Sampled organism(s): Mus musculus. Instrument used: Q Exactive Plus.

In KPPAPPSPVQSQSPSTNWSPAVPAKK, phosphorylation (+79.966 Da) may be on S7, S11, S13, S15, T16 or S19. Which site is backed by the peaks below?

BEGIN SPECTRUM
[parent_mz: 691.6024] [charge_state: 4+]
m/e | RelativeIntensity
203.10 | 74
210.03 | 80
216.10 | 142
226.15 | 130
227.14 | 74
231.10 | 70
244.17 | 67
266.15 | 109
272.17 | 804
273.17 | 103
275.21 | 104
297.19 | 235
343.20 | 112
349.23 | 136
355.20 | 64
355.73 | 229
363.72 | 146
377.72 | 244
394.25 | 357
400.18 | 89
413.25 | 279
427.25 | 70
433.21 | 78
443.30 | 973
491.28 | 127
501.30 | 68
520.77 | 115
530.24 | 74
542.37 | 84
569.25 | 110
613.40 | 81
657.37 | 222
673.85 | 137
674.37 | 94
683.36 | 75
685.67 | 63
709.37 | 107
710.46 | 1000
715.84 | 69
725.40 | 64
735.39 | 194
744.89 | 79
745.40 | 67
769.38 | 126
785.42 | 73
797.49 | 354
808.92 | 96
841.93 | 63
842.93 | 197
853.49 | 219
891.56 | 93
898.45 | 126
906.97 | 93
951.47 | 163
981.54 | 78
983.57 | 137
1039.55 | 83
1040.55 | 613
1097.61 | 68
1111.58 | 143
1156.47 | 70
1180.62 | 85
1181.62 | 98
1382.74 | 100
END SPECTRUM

Evidence: y16^2+ at 842.93, y17^2+ at 906.97 and b9 at 951.47. Fits S7. Does not fit S11. The signal assigned to y14^2+ at 735.39, y16^2+ at 842.93 and b9 at 951.47 is compatible with S7 and not with S13. Agreement with y14^2+ at 735.39, y16^2+ at 842.93 and b9 at 951.47 is found for S7 but not for S15. The modification is located at S7, i.e. KPPAPPS(ph)PVQSQSPSTNWSPAVPAKK.

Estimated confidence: confident
Assigned peaks: 216.10 -> internal QS | 226.15 -> b2 | 266.15 -> internal PPA | 275.21 -> y2 | 297.19 -> internal PAK | 355.20 -> internal SPAV | 355.73 -> y7^2+ | 377.72 -> b8-H3PO4^2+ | 394.25 -> b4 | 400.18 -> internal SQSP | 427.25 -> b9-H3PO4^2+ | 443.30 -> y4 | 542.37 -> y5 | 613.40 -> y6 | 657.37 -> b7-H3PO4 | 683.36 -> y13-NH3^2+ | 710.46 -> y7 | 735.39 -> y14^2+ | 797.49 -> y8 | 841.93 -> b17-H3PO4^2+ | 842.93 -> y16^2+ | 853.49 -> b9-H3PO4 | 898.45 -> y17-NH3^2+ | 906.97 -> y17^2+ | 951.47 -> b9 | 981.54 -> b10-H3PO4 | 983.57 -> y9 | 1097.61 -> y10 | 1181.62 -> y11-NH3 | 1382.74 -> y13